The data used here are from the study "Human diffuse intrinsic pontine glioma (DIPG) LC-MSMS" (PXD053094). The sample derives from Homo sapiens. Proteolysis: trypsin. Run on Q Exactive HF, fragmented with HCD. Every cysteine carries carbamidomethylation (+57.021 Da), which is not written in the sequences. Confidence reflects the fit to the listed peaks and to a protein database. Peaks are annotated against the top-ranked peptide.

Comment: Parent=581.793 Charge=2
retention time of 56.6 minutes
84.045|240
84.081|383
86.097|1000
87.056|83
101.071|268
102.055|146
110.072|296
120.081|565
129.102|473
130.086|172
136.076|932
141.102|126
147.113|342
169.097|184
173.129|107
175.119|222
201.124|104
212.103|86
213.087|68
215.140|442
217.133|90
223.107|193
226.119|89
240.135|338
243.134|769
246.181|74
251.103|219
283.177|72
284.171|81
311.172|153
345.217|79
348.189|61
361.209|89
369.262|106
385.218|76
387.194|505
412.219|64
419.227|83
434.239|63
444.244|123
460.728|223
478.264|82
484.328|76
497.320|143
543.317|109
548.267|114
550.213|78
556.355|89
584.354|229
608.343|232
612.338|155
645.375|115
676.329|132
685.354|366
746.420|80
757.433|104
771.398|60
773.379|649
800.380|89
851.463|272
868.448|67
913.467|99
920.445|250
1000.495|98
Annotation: 84.045 = immonium E-H2O | 84.081 = immonium K-NH3 | 86.097 = immonium L/I | 87.056 = immonium N | 101.071 = immonium Q | 102.055 = immonium E | 120.081 = immonium F | 129.102 = y1-H2O | 130.086 = y1-NH3 | 147.113 = y1 | 215.140 = a2 | 243.134 = b2 | 348.189 = y3 | 387.194 = y7^2 | 419.227 = y4 | 460.728 = y8^2 | 548.267 = y5 | 676.329 = y6 | 773.379 = y7 | 920.445 = y8
Peptide matches:
  LEFPQEANSK [secure, 99%]
Modified residues: none
Molecular formula: C51H79N13O18
Monoisotopic mass: 1161.5666 Da
Backbone bonds with an ion: 7 of 9
Measured neutral mass: 1161.571 Da
Stretches of unproven order: L1-E2, N8-S9